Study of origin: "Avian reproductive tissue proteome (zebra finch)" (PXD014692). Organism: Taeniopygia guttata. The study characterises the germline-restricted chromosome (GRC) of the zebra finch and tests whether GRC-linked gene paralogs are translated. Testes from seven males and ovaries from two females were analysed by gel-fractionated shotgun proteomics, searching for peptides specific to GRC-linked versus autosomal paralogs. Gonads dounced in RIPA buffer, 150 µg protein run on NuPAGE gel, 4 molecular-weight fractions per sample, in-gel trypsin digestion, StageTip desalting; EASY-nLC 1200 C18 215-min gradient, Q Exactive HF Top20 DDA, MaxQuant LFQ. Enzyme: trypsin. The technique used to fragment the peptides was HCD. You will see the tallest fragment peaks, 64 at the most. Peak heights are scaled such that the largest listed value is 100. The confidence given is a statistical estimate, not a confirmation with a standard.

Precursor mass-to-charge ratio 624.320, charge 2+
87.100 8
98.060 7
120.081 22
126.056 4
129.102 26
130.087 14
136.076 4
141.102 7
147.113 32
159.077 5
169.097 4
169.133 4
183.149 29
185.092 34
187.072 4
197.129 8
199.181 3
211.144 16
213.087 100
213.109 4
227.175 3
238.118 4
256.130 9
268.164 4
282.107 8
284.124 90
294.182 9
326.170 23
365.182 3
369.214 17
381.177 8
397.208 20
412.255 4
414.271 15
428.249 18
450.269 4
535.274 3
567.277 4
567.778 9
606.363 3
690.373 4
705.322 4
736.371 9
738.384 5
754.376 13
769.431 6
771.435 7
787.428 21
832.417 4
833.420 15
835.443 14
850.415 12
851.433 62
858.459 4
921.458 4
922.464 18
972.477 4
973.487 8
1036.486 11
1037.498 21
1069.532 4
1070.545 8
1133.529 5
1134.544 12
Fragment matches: 120.081 (immonium F), 129.102 (y1-H2O), 130.087 (y1-NH3), 147.113 (y1), 183.149 (a2), 211.144 (b2), 284.124 (internal PDA), 294.182 (y2), 326.170 (b3), 369.214 (a4), 381.177 (internal PDAP), 397.208 (b4), 567.778 (y10(2+)), 705.322 (internal PPTM(+31.99)VF), 736.371 (y6-H2O), 754.376 (y6), 833.420 (y7-H2O), 851.433 (y7), 922.464 (y8), 1037.498 (y9), 1134.544 (y10)
Best candidate: IPDAPPTM(+31.99)VFK - 0.85
Mods: dioxidation on M8
Elemental formula: C57H90N12O17S
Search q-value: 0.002
Source protein: Transgelin (TAGLN, B5FXC3)
Taxon: Taeniopygia guttata
Residues whose order the peaks leave open: P6-V9